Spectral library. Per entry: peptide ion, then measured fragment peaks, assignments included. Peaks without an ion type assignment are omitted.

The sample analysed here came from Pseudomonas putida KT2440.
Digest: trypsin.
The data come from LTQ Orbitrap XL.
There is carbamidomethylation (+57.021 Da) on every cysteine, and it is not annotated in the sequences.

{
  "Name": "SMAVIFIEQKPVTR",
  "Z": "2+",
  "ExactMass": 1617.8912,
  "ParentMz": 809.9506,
  "mz": [120.080,219.079,290.116,361.191,389.183,472.289,559.317,728.430,857.478,970.570,1117.634,1230.716],
  "rel_int": [163,270,999,62,612,385,65,65,425,388,940,553],
  "ann": ["imm. F","b2","b3","a4","b4","y4","y9++","y6","y7","y8","y9","y10"]
}
Probability correct: 0.99

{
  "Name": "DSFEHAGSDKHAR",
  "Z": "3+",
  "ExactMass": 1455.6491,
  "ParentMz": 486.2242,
  "mz": [110.072,120.081,175.071,175.119,192.111,203.066,209.103,246.156,256.158,383.215,418.869,421.219,447.882,489.748,511.308,545.264,554.270,627.804,770.388,841.433],
  "rel_int": [957,999,637,296,511,153,316,82,165,590,284,268,176,941,69,281,189,397,372,270],
  "ann": ["imm. H","imm. F","a2","y1","y3++","b2","internal HA","y2","y4++","y3","y11+++","y8++","y12+++","y9++","y4","y10-H2O++","y10++","y11++","y7","y8"]
}
Probability correct: 0.99